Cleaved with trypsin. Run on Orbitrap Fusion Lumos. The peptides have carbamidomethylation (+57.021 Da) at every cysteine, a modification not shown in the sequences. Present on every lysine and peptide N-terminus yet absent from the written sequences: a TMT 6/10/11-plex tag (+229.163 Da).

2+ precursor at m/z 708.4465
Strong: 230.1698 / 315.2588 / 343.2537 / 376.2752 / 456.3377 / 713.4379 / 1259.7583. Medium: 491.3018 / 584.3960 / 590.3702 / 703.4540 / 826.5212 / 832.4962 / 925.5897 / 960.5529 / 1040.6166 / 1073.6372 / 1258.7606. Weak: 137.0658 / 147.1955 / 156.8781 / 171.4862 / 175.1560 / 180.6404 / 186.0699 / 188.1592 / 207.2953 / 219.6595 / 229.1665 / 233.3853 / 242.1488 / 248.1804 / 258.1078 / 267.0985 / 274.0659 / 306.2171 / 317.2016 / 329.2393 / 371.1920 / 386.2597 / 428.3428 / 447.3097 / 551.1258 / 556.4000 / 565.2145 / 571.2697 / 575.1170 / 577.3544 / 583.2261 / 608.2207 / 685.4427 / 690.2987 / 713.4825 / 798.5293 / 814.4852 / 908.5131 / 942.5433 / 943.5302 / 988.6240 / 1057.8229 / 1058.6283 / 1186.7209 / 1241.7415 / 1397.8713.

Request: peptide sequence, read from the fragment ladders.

Charge 2+ and m/z 708.4465 put the neutral mass of the precursor at 1414.878 Da.

y series from the C-terminal end, starting value H2O + H+ (19.018):
y1 376.2752: +357.2574 = K(+229.16)
y2 491.3018: +115.0266 = D
y3 590.3702: +99.0684 = V
y4 703.4540: +113.0838 = L/I
y5 832.4962: +129.0422 = E
y6 960.5529: +128.0567 = Q
y7 1073.6372: +113.0843 = L/I
Gap from the last y ion to MH+: 342.25 = L/I with the terminal +229.16

With a proton (1.007) as the starting point, the b ladder from the N-terminus reads:
b1 343.2537: +342.2464 = L/I with the terminal +229.16
b2 456.3377: +113.0840 = L/I
b3 584.3960: +128.0583 = Q
b4 713.4379: +129.0419 = E
b5 826.5212: +113.0833 = L/I
b6 925.5897: +99.0685 = V
b7 1040.6166: +115.0269 = D
Taking water and the last b ion from MH+ leaves 357.26 = K(+229.16)

LIQEIVDK matches; calculated mass 1414.880 Da. The steps do not tell L from I, so the letters chosen there are not shown by the ladders.

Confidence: 0.99
Marked peaks: 230.17 -> whole tag, 242.15 -> IQ internal, 258.11 -> QE internal, 315.26 -> a1, 343.25 -> b1, 371.19 -> IQE internal, 376.28 -> y1, 428.34 -> a2, 456.34 -> b2, 491.30 -> y2, 556.40 -> a3, 584.40 -> b3, 590.37 -> y3, 685.44 -> y4-H2O, 703.45 -> y4, 713.44 -> b4, 798.53 -> a5, 814.49 -> y5-H2O, 826.52 -> b5, 832.50 -> y5, 925.59 -> b6, 942.54 -> y6-H2O, 943.53 -> y6-NH3, 960.55 -> y6, 1040.62 -> b7, 1073.64 -> y7